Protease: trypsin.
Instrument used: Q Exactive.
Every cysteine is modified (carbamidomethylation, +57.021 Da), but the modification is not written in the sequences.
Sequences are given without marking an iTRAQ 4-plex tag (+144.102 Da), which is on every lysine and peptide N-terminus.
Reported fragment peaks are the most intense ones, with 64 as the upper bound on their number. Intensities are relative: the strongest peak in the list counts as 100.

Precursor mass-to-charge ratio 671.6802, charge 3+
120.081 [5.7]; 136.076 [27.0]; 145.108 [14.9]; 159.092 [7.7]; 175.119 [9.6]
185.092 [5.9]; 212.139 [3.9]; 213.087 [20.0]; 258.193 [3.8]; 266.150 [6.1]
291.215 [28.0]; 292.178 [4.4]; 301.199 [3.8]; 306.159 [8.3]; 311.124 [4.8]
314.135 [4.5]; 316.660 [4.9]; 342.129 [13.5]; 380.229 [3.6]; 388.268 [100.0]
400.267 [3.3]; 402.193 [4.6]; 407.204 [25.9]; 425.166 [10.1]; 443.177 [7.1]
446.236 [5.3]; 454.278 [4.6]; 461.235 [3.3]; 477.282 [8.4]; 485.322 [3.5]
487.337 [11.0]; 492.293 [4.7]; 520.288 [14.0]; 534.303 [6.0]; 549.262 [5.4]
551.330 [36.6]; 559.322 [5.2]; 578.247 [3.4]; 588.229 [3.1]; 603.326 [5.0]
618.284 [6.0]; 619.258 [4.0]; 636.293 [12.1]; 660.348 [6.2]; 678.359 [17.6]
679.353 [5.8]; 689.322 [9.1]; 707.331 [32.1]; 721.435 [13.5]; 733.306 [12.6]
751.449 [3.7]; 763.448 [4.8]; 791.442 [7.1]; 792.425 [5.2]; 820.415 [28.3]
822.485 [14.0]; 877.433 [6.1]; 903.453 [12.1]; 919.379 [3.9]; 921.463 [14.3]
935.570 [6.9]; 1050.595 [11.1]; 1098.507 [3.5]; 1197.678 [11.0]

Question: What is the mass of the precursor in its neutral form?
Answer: That works out to 2012.019 Da: (m/z − 1.00728) × 3.

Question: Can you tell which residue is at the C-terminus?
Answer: Lysine, K.

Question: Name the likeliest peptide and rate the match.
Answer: PCFSALTPDETYVPK, 99%

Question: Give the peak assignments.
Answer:
imm. F	120.08
imm. Y	136.08
intact tag	145.11
internal PD-CO	185.09
internal PD	213.09
y1	291.22
internal TPD	314.14
internal PDE	342.13
y2	388.27
b2	402.19
internal TPDE	443.18
y3	487.34
b3	549.26
b4-H2O	618.28
b4	636.29
b5-H2O	689.32
b5	707.33
y5	751.45
a6	792.43
b6	820.42
y14-H2O(2+)	877.43
b7-H2O	903.45
b7	921.46